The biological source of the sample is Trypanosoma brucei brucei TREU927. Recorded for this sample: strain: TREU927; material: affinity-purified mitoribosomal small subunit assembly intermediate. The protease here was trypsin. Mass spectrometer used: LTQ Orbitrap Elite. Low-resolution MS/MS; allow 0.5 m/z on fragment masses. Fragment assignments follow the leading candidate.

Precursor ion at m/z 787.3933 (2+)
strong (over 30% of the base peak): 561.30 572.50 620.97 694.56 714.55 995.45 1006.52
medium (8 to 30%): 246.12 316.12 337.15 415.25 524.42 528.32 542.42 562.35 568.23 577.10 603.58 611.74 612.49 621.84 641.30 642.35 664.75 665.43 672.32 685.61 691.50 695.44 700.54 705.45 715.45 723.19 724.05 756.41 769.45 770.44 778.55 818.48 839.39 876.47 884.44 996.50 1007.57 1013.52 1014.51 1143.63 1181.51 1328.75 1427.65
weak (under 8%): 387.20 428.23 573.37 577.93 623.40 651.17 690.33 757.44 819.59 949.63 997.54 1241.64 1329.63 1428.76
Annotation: y2 +VK 246.12; y5 +PAF 561.30; y6 +E 690.33; y7 +K 818.48; y8 +M 949.63; y9 +G 1006.52; y10 +H 1143.63; y10^2+ 572.50; y11^2+ +P 620.97; y12^2+ +F 694.56; b5 568.23; b7 +GM 756.41; b8 +K 884.44; b9 +E 1013.52; b11 +PA 1181.51; b12 +F 1328.75; b13 +V 1427.65; b13^2+ 714.55; y6-H2O 672.32; b3-H2O 316.12; b9-H2O 995.45; p-H2O^2+ 778.55; y5 iso1 562.35; b7 iso1 757.44; y7 iso1 819.59; b9-H2O iso1 996.50; y9 iso1 1007.57; b9 iso1 1014.51; b12 iso1 1329.63; b13 iso1 1428.76
Candidates, best first:
1. GEFPHGMKEPAFVK | near certain
Modified residues: none | Chemical formula: C73H108N18O19S | Calculated monoisotopic mass: 1572.7759 Da | Precursor mass error: -2.4 ppm | Share of listed intensity explained: 63% | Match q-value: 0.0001 | From protein: Uncharacterized protein (Tb06.26G9.560, Q587C4) | Position in protein: 21-34 | Species: Trypanosoma brucei | Precursor neutral mass: 1572.772 Da | Residues whose order the peaks leave open: G1-E2, P10-A11